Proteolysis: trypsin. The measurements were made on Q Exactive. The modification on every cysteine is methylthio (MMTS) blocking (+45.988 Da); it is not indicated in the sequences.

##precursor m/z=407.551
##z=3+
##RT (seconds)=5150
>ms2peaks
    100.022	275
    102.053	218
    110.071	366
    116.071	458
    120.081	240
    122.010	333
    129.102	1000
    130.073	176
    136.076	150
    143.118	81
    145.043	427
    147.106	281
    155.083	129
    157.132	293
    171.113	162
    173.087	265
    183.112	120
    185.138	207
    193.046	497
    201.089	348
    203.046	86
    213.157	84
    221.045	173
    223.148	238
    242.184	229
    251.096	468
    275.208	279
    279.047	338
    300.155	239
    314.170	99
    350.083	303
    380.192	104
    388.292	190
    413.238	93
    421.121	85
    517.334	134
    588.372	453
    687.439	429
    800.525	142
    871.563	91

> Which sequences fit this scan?
ACEAIVAELKK
Confidence: secure
Other candidates: none

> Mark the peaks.
129.102 [y1-18] | 193.046 [a2] | 588.372 [y5] | 687.439 [y6] | 350.083 [b3] | 275.208 [y2] | 300.155 [internal VAE] | 388.292 [y3] | 800.525 [y7] | 517.334 [y4] | 314.170 [internal EAI] | 413.238 [internal EAIV] | 871.563 [y8] | 421.121 [b4]

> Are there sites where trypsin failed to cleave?
1, on the C-terminal side of K10.

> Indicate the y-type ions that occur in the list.
y2, y3, y4, y5, y6, y7 and y8.

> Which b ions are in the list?
b3 and b4.

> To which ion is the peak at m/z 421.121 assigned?
The signal at m/z 421.121 corresponds to b4, namely the first 4 residues (ACEA), charge 1+.